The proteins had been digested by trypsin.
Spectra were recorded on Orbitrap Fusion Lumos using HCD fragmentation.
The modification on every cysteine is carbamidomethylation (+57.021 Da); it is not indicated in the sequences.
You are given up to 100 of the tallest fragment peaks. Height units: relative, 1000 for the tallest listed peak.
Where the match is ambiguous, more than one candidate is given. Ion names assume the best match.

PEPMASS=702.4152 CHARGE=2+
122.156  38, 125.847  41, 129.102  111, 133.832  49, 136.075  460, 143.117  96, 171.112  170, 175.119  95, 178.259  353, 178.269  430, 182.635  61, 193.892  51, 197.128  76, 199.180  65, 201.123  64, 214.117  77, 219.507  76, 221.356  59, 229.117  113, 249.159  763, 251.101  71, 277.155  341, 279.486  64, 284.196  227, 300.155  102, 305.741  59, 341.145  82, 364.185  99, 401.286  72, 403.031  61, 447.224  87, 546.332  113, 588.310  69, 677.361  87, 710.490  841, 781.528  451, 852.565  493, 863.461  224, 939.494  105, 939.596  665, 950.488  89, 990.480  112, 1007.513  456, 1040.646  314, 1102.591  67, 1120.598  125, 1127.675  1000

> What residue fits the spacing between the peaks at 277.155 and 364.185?
The residue mass of serine (S) is 87.032, which matches the gap of 87.030.

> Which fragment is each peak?
1127.68 y11, 710.49 y6, 249.16 a2, 939.60 y9, 852.57 y8, 136.08 immonium Y, 781.53 y7, 277.16 b2, 1040.65 y10, 364.19 b3, 175.12 y1, 447.22 b4-H2O, 401.29 y3, 251.10 YS internal

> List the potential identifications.
LYSTSAAPLVLLR, 0.99
Probably co-isolated: VALIGSPVDLTYR, charge 2, m/z 702.40; its peaks: 171.11 b2, 284.20 b3, 863.46 y7, 950.49 y8, 1007.51 y9, 1120.60 y10